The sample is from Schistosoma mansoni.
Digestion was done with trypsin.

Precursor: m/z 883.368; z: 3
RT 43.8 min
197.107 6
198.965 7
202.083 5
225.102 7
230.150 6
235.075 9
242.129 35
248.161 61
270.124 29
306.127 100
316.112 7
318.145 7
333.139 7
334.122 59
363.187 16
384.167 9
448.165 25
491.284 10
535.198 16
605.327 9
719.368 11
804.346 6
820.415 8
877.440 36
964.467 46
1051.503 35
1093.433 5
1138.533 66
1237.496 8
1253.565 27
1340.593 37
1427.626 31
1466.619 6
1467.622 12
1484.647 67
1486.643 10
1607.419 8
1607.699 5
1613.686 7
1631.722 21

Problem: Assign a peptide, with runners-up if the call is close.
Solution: M[+15.9949]WNSFTSM[+15.9949]FGSSDSSSGTNNKDTK 0.99

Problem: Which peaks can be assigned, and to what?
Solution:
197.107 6 none
198.965 7 none
202.083 5 int NS
225.102 7 none
230.150 6 y2-H2O
235.075 9 int SM[+15.9949]
242.129 35 none
248.161 61 y2
270.124 29 b2-CH4SO
306.127 100 a2
316.112 7 b2-H2O
318.145 7 none
333.139 7 int SSGT
334.122 59 b2
363.187 16 y3
384.167 9 b3-CH4SO
448.165 25 b3
491.284 10 y4
535.198 16 b4
605.327 9 y5
719.368 11 y6
804.346 6 none
820.415 8 y7
877.440 36 y8
964.467 46 y9
1051.503 35 y10
1093.433 5 none
1138.533 66 y11
1237.496 8 none
1253.565 27 y12
1340.593 37 y13
1427.626 31 y14
1466.619 6 none
1467.622 12 y15-NH3
1484.647 67 y15
1486.643 10 none
1607.419 8 none
1607.699 5 none
1613.686 7 none
1631.722 21 y16

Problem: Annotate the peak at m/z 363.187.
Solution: What appears at m/z 363.187 is y3, namely the last 3 residues (DTK), charge 1+.

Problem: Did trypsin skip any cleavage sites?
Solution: 1, located after K21.

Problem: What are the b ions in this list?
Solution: b2, b3 and b4.

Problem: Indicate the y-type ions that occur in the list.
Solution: y2, y3, y4, y5, y6, y7, y8, y9, y10, y11, y12, y13, y14, y15 and y16.